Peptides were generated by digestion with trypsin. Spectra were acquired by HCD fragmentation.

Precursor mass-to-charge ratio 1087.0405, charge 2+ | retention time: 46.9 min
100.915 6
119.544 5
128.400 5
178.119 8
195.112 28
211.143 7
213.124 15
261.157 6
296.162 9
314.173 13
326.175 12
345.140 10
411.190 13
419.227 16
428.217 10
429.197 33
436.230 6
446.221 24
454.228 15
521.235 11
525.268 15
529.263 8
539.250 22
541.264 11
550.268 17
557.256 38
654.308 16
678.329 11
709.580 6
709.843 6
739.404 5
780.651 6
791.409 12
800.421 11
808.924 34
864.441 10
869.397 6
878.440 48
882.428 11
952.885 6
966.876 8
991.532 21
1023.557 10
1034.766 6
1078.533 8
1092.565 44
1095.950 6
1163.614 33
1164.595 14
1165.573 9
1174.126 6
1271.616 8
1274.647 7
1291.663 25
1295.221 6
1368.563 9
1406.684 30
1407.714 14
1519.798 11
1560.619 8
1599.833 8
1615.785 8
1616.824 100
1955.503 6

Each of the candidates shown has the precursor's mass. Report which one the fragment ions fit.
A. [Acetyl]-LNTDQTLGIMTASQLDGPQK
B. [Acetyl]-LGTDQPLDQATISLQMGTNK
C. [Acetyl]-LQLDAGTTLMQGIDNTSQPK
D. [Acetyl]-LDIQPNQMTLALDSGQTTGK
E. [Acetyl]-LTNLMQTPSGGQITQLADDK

B, namely [Acetyl]-LGTDQPLDQATISLQMGTNK. Totals of matched b and y ions: 0 for A, 20 for B, 1 for C, 1 for D and 0 for E.

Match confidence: 99%
Assignments: 195.112 (b2-H2O) | 211.143 (internal PL) | 213.124 (b2) | 261.157 (y2) | 296.162 (b3-H2O) | 314.173 (b3) | 326.175 (internal PLD) | 345.140 (internal TDQ) | 411.190 (b4-H2O) | 419.227 (y4) | 428.217 (internal LDQA) | 429.197 (b4) | 454.228 (internal DQPL) | 525.268 (internal PLDQA) | 529.263 (a5) | 539.250 (b5-H2O) | 550.268 (y5) | 557.256 (b5) | 654.308 (b6) | 678.329 (y6) | 791.409 (y7) | 800.421 (y15-NH3++) | 808.924 (y15++) | 864.441 (y16-NH3++) | 878.440 (y8) | 882.428 (b8) | 991.532 (y9) | 1078.533 (precursor-NH3++) | 1092.565 (y10) | 1163.614 (y11) | 1274.647 (y12-NH3) | 1291.663 (y12) | 1406.684 (y13) | 1519.798 (y14) | 1599.833 (y15-NH3) | 1616.824 (y15)